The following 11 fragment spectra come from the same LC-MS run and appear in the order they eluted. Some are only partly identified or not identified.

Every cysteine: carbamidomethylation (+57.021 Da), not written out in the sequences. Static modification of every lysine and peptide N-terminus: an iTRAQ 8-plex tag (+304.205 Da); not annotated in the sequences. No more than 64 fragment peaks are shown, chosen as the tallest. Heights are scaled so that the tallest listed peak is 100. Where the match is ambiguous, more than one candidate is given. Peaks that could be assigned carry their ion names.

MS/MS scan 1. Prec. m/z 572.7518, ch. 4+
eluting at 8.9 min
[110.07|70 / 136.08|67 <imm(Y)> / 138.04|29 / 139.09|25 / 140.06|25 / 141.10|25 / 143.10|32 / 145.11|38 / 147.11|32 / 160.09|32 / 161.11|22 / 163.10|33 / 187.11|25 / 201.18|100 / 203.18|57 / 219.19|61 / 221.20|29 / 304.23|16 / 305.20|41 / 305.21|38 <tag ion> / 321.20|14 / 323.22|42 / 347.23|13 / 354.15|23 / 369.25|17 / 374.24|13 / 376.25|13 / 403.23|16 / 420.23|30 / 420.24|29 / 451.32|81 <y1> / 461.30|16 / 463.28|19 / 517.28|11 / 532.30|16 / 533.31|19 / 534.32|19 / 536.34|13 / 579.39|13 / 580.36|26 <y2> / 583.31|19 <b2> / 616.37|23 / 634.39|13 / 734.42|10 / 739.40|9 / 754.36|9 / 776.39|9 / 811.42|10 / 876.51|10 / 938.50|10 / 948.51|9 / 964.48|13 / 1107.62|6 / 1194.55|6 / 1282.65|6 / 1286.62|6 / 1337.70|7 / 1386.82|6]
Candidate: YDDSSESDSSTDDEK (confidence 40%)

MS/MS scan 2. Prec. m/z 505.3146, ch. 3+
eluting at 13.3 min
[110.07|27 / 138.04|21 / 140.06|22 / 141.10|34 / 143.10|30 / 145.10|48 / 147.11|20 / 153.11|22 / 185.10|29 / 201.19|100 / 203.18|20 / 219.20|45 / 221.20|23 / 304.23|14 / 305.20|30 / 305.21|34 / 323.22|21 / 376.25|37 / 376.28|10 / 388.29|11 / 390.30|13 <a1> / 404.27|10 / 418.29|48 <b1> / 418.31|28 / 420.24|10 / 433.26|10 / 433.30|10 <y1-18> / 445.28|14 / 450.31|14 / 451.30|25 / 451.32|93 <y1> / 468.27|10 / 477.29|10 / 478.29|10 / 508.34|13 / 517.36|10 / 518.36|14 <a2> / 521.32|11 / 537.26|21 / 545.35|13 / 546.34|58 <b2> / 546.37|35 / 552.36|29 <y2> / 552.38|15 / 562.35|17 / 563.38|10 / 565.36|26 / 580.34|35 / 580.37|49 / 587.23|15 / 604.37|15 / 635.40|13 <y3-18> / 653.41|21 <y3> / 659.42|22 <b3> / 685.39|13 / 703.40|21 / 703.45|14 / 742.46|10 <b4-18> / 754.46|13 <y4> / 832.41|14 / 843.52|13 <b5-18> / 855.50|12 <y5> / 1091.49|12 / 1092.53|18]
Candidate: LQLTTTTK (confidence 98%)
Precursor mass error: -7.7 ppm
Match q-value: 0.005

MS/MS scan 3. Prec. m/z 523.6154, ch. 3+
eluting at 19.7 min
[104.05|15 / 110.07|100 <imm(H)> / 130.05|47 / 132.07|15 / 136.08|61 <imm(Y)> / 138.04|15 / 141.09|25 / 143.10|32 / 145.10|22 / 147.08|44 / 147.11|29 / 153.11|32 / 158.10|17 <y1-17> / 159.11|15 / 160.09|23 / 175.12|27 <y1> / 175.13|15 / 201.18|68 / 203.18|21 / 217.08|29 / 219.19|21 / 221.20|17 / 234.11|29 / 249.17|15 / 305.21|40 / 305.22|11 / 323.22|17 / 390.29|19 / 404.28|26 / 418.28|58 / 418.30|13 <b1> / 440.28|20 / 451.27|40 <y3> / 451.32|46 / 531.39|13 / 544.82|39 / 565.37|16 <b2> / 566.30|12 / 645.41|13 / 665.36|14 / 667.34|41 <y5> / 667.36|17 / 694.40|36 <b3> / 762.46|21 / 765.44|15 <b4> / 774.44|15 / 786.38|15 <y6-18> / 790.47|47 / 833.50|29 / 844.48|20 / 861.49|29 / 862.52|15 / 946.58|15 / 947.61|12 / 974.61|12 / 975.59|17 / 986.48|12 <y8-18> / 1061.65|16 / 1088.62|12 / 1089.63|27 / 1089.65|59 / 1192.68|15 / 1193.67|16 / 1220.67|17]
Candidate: IFEAHTDYIR (confidence 65%)

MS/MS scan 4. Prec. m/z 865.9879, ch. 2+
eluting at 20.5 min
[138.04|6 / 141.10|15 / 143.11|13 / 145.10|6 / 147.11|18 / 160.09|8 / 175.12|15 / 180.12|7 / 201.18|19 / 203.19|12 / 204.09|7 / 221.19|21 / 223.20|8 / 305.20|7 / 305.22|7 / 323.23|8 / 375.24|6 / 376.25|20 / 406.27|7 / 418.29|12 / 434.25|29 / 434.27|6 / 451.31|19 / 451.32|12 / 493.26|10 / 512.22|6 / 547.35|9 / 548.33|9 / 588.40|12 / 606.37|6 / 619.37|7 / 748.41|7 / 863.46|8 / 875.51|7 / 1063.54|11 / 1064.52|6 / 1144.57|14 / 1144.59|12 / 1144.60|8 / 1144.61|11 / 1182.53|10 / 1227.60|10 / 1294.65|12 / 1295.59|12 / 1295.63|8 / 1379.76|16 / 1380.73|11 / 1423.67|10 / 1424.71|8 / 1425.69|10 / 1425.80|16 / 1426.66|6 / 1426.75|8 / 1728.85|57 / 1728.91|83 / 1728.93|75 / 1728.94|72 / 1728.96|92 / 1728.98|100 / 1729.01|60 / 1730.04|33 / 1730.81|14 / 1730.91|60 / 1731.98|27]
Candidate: no peptide assigned

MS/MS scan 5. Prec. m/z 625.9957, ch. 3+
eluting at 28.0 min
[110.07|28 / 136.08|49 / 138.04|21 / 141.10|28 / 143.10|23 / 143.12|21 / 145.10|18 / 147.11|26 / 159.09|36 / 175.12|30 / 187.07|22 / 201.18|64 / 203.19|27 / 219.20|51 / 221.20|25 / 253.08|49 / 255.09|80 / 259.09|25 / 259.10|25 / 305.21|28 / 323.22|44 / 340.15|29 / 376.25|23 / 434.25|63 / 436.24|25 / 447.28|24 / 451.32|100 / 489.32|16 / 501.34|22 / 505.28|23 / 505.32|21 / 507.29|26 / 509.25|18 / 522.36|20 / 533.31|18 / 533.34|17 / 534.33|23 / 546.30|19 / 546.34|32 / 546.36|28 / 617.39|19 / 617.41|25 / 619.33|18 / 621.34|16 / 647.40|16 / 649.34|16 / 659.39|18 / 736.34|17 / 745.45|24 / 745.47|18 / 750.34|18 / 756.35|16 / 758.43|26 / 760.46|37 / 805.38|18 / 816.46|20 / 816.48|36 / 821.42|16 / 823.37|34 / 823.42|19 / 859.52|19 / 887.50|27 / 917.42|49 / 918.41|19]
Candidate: not identified

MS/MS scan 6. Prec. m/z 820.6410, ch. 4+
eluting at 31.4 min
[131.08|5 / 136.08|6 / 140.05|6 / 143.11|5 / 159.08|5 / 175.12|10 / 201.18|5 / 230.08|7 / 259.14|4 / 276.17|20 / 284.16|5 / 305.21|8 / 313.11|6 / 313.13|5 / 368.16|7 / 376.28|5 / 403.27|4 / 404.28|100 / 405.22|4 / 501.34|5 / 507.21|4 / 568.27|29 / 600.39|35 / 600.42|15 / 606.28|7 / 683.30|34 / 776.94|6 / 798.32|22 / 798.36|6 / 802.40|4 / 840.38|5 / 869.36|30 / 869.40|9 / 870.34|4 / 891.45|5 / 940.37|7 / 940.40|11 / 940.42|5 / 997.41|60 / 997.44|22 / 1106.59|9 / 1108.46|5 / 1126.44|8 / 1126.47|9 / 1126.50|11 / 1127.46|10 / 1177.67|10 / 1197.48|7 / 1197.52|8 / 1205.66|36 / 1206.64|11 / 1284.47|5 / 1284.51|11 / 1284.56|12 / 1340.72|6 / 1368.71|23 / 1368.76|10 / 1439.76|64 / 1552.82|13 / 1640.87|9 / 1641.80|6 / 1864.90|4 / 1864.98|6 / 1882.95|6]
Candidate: unassigned

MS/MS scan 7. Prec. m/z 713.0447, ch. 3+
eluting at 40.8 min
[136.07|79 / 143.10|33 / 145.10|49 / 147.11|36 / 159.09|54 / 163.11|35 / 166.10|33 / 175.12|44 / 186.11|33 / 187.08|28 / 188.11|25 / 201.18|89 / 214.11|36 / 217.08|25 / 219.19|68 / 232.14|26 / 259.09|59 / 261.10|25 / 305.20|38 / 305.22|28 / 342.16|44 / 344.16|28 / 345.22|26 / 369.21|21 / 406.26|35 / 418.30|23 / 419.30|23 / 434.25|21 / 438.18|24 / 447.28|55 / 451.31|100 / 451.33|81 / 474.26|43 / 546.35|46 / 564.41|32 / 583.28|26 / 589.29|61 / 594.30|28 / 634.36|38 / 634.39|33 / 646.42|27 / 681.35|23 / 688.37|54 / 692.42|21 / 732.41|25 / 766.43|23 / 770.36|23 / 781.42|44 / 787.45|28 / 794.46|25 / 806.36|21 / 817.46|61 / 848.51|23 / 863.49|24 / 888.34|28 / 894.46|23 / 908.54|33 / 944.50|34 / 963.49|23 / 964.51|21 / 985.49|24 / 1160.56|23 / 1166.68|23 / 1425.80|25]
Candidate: unknown

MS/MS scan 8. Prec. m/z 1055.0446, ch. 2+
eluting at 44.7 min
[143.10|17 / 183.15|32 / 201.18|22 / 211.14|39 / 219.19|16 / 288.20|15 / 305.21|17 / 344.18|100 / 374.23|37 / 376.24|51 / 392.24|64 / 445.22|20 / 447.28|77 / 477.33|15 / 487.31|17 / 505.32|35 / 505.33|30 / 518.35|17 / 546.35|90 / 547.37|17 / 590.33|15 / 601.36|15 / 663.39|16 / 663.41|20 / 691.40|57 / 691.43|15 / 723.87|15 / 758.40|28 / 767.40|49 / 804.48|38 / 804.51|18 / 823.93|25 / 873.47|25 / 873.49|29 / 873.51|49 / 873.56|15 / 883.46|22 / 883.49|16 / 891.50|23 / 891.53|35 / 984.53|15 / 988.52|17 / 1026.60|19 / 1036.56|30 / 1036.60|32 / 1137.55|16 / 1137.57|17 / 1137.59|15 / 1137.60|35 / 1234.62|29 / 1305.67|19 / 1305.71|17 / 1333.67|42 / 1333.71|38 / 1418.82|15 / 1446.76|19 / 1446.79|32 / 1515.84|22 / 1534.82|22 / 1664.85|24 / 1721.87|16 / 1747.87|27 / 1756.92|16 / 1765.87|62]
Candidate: unknown

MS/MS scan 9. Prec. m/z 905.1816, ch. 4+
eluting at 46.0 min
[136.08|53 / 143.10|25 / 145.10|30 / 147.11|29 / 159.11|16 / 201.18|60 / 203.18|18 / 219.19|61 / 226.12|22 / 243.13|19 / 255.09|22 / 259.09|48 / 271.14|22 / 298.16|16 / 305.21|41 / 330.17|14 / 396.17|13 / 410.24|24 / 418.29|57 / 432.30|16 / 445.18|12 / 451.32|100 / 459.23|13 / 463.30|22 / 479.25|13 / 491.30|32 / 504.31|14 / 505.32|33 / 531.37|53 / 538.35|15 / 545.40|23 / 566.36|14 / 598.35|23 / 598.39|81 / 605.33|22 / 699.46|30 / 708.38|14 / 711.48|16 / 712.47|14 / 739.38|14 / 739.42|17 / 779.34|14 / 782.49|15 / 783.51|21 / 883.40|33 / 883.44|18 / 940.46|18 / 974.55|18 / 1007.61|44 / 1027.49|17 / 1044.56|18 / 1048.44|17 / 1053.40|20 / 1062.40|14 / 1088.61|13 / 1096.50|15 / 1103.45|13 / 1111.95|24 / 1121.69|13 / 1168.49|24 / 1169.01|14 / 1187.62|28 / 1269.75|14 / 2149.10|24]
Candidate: no peptide assigned

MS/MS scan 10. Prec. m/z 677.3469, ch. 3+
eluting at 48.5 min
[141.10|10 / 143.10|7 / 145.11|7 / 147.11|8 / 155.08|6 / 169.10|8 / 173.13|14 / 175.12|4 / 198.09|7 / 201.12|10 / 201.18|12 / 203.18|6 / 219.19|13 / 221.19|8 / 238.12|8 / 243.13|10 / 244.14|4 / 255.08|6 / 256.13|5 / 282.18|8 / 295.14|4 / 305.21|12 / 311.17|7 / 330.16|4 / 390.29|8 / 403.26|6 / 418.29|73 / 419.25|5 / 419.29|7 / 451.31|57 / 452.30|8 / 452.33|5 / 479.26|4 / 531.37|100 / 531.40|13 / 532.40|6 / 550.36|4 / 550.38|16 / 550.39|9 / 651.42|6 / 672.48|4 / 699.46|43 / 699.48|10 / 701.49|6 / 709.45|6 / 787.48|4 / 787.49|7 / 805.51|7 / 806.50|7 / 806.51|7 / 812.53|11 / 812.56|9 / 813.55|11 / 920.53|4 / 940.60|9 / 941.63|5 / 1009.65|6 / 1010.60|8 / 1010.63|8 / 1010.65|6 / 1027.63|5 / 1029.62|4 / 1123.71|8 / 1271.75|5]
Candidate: unidentified

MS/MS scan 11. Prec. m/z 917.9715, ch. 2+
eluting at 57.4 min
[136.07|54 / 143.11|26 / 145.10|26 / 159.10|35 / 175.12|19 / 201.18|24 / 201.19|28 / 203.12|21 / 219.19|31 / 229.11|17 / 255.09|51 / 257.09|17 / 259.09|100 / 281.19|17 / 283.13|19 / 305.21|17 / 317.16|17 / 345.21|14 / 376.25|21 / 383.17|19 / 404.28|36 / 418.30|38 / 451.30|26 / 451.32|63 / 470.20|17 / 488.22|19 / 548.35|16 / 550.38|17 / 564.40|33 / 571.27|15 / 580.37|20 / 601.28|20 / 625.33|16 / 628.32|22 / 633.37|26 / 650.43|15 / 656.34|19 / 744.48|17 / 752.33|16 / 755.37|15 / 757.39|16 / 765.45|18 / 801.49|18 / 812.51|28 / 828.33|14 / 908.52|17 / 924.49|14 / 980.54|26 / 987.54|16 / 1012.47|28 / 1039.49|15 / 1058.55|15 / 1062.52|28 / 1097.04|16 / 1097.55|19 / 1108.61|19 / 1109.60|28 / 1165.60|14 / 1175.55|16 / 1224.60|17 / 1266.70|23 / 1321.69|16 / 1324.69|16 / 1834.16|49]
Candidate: not identified

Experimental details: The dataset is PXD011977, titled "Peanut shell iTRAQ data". This sample is of Arachis hypogaea origin. Sample details: run type: fraction series; material: shell; extract: high-pH reversed-phase peptide fraction; itraq channels: mixed treatment conditions. The proteins underwent trypsin digestion. The spectra were recorded on TripleTOF 5600.